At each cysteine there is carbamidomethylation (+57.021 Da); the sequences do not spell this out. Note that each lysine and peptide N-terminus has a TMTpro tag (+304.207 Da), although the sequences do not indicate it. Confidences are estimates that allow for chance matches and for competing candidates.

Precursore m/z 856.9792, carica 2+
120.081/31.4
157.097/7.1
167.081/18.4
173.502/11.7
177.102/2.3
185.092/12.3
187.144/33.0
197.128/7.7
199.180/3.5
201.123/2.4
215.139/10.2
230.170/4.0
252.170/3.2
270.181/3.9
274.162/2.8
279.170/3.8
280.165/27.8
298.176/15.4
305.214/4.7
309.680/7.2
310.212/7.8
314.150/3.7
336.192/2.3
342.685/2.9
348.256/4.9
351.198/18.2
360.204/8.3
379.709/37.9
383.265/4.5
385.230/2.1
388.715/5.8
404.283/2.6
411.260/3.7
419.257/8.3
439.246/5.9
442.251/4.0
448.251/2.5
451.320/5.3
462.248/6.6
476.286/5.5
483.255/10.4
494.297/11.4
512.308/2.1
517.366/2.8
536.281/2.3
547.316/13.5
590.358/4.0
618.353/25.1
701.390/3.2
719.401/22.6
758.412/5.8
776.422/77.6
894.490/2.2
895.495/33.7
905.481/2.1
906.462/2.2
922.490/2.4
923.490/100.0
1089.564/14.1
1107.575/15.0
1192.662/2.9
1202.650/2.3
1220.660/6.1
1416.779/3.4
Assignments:
m/z 923.49: b6
m/z 776.42: b5
m/z 895.50: a6
m/z 187.14: internal IT-CO
m/z 120.08: immonium F
m/z 280.17: internal PSL-H2O
m/z 618.35: b3
m/z 719.40: b4
m/z 167.08: internal PS-H2O
m/z 298.18: internal PSL
m/z 1107.58: b8
m/z 1089.56: b8-H2O
m/z 547.32: b2
m/z 185.09: internal PS
m/z 215.14: internal IT
m/z 419.26: b1
m/z 197.13: internal IT-H2O
m/z 157.10: internal PS-CO
m/z 1220.66: b9
m/z 758.41: b5-H2O
m/z 305.21: whole tag
m/z 590.36: a3
m/z 279.17: y2
m/z 411.26: internal PSLI
m/z 1416.78: b11-H2O
m/z 701.39: b4-H2O
m/z 1192.66: a9
m/z 201.12: internal SL
m/z 1202.65: b9-H2O
m/z 906.46: b6-NH3
m/z 905.48: b6-H2O
m/z 512.31: internal PSLIT
Shortlist:
1) NQATGFPSLITIF | 99%
Mods: only the fixed ones
Chemical formula: C74[13C]7H126N16[15N]2O22
Precursor error: -1.8 ppm
Bond coverage: 9 of 12
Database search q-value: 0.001
Neutral mass: 1711.944 Da

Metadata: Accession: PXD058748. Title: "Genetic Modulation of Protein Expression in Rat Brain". Sample origin: Rattus norvegicus. Sample conditions: material: whole brain. Digestion enzyme: trypsin. Which instrument and fragmentation? Orbitrap Fusion and HCD.